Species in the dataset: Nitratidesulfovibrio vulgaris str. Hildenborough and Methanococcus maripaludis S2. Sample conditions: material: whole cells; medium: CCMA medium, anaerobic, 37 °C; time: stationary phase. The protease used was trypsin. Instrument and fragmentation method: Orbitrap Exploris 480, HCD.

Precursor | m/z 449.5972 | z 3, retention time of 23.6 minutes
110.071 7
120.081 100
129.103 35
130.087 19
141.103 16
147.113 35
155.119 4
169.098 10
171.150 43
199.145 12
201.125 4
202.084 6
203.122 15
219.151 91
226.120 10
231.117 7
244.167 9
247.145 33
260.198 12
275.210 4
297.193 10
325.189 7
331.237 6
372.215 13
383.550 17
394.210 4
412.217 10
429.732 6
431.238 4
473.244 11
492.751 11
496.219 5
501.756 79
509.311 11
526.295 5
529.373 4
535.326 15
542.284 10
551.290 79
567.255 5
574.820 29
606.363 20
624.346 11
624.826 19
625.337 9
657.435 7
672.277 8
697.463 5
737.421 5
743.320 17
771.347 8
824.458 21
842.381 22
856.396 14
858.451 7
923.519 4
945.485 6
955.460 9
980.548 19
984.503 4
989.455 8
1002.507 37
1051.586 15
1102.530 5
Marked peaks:
mz,ion
120.08,imm. F
129.10,y1-18
130.09,y1-17
147.11,y1
171.15,a2
199.15,b2
226.12,PAG internal
275.21,y2
325.19,VPAG internal
383.55,y11^3
509.31,y4
526.30,y10^2
574.82,y11^2
624.35,y5
737.42,y6
824.46,y7
923.52,y8
980.55,y9
1051.59,y10
Matches:
* VVPAGVSLDSFKK	99%
PTMs: none | Share of listed intensity explained: 37% | Backbone bonds with an ion: 10 of 12 | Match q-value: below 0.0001 | Source protein: Walker type ATPase (MMP0593, Q6LZN1) | Organism: Methanococcus maripaludis
Likely interfering peptide: VFVGSDHAGFALK, 3+, precursor 449.91. Ions: b2 247.15, y2 260.20, y3 331.24, y5 535.33, y6 606.36, y8 858.45, y9 945.49, y10 1002.51